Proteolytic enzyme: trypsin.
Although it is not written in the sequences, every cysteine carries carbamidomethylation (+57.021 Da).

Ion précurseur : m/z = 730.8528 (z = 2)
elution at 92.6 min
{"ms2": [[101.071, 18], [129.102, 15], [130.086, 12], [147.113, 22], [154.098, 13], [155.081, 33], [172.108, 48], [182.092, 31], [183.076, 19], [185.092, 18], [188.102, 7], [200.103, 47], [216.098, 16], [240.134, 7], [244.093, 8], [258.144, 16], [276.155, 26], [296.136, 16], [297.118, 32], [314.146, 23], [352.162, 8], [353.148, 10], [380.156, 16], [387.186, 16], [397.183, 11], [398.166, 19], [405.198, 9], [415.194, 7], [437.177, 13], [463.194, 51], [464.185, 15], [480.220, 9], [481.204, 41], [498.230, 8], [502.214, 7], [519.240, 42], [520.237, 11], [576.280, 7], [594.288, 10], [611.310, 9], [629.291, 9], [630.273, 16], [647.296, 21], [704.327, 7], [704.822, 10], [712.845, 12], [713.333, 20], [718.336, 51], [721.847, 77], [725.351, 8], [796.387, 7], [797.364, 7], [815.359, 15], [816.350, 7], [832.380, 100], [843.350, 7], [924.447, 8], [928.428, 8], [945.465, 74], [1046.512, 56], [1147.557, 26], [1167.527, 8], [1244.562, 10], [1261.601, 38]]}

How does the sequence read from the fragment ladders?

The precursor has m/z 730.8528 and charge 2+, which gives a neutral mass of 1459.691 Da.

The y series is read from the C-terminus and starts from water plus a proton (19.018):
y1 147.113: +128.095 = K
y2 276.155: +129.042 = E
y3 405.198: +129.043 = E
y4 519.240: +114.042 = N
y5 647.296: +128.056 = Q
y6 718.336: +71.040 = A
y7 832.380: +114.044 = N
y8 945.465: +113.085 = L/I
y9 1046.512: +101.047 = T
y10 1147.557: +101.045 = T
y11 1261.601: +114.044 = N
Difference between MH+ and the last y ion: 199.10 = tentatively A + Q, order unknown

b series from the N-terminal end, starting value H+ (1.007):
b2 200.103: +199.096 = tentatively A + Q, order unknown
b3 314.146: +114.043 = N
b4 415.194: +101.048 = T

These steps get as far as <199.096>NTTLNAQNEEK, leaving the gaps open. L = Leu or Ile.

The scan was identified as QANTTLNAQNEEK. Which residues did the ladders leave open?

The gap of 199.096 is QA, calculated 199.096.
Total: 1459.690 Da calculated, 1459.691 Da from the precursor.

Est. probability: 99%
What each peak is: y1 = 147.113 | y2 = 276.155 | y3 = 405.198 | y4 = 519.240 | y5 = 647.296 | y6 = 718.336 | y7 = 832.380 | y8 = 945.465 | y9 = 1046.512 | y10 = 1147.557 | y11 = 1261.601 | b2 = 200.103 | b3 = 314.146 | b4 = 415.194 | y1-H2O = 129.102 | y1-NH3 = 130.086 | y2-H2O = 258.144 | y3-H2O = 387.186 | y4-NH3 = 502.214 | y5-H2O = 629.291 | y5-NH3 = 630.273 | y7-NH3 = 815.359 | y8-NH3 = 928.428 | b2-H2O = 182.092 | b2-NH3 = 183.076 | b3-H2O = 296.136 | b3-NH3 = 297.118 | b4-H2O = 397.183 | b4-NH3 = 398.166 | b5-H2O = 498.230 | b6-H2O = 611.310 | b7-H2O = 725.351 | b8-H2O = 796.387 | b9-H2O = 924.447 | a1 = 101.071 | a2 = 172.108 | prec-H2O^2+ = 721.847 | internal NT-CO = 188.102 | internal NT = 216.098 | internal NE = 244.093